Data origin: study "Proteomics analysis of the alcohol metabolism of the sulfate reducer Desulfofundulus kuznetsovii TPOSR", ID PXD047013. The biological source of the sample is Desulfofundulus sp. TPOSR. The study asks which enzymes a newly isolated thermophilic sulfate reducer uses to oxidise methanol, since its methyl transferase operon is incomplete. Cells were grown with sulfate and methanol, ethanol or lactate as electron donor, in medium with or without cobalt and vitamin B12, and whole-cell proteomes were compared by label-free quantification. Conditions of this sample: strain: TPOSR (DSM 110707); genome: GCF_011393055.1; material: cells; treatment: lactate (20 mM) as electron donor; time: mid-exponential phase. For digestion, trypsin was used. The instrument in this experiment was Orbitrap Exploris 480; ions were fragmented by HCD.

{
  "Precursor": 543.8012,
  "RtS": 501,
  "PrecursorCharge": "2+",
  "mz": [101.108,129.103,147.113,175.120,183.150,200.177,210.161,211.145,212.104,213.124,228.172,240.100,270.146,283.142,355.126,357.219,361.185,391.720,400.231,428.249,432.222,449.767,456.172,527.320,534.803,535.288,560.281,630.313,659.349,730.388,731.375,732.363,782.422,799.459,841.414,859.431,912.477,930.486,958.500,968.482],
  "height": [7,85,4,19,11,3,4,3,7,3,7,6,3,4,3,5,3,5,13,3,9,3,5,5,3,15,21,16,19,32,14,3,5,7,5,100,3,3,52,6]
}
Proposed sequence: KVEAVQAADR
Posterior probability: 99%
PTMs: none | Formula: C45H79N15O16 | Share of listed intensity explained: 60% | Backbone bonds with an ion: 8 of 9 | Precursor neutral mass: 1085.588 Da | Residues the ladder does not order: A8-D9
Ions assigned:
- a1, 101.108
- y1, 175.120
- a2, 200.177
- b2-H2O, 210.161
- b2-NH3, 211.145
- b2, 228.172
- b3, 357.219
- y3, 361.185
- b4, 428.249
- y4, 432.222
- b5, 527.320
- precursor-NH3++, 535.288
- y5, 560.281
- y6, 659.349
- y7, 730.388
- y8-H2O, 841.414
- y8, 859.431
- b9, 912.477
- y9, 958.500